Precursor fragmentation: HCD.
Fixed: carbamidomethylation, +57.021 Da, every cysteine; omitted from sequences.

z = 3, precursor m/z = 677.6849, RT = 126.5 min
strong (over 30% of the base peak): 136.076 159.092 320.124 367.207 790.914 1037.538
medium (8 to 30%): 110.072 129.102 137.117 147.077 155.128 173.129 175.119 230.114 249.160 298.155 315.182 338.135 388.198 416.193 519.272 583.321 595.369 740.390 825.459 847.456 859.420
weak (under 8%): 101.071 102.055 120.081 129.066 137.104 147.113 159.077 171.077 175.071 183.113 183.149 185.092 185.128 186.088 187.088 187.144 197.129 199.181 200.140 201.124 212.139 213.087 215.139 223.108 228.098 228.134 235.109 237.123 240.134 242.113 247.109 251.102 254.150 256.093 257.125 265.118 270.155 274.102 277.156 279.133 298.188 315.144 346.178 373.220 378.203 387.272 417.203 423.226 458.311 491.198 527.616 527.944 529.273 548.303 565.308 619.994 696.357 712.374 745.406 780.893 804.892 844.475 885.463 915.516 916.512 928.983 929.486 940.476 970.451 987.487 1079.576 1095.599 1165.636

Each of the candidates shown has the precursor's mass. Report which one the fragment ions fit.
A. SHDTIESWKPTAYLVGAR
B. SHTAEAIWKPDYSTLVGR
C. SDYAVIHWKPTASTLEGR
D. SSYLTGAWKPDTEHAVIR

Pick D, SSYLTGAWKPDTEHAVIR. How many b and y ions match? 1 for A, 1 for B, 1 for C and 16 for D.

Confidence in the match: 0.99
Fragment matches: 101.07 GA-CO internal, 102.06 Imm-E, 110.07 Imm-H, 129.07 GA internal, 136.08 Imm-Y, 147.08 a2, 159.08 TG internal, 159.09 Imm-W, 175.07 b2, 175.12 y1, 185.09 PD-CO internal, 187.14 LT-CO internal, 197.13 LT-H2O internal, 213.09 PD internal, 215.14 LT internal, 223.11 SY-CO internal, 230.11 TGA internal, 249.16 YL-CO internal, 251.10 SY internal, 277.16 YL internal, 298.19 y5++, 315.14 GAW internal, 315.18 WK internal, 320.12 b3-H2O, 338.14 b3, 378.20 YLT internal, 387.27 y3, 416.19 TGAW internal, 458.31 y4, 519.27 y9++, 565.31 y15+++, 583.32 y10++, 595.37 y5, 740.39 y13++, 790.91 y14++, 825.46 y7, 847.46 y15++, 928.98 y16++, 929.49 y16++ isotope, 1037.54 y9, 1165.64 y10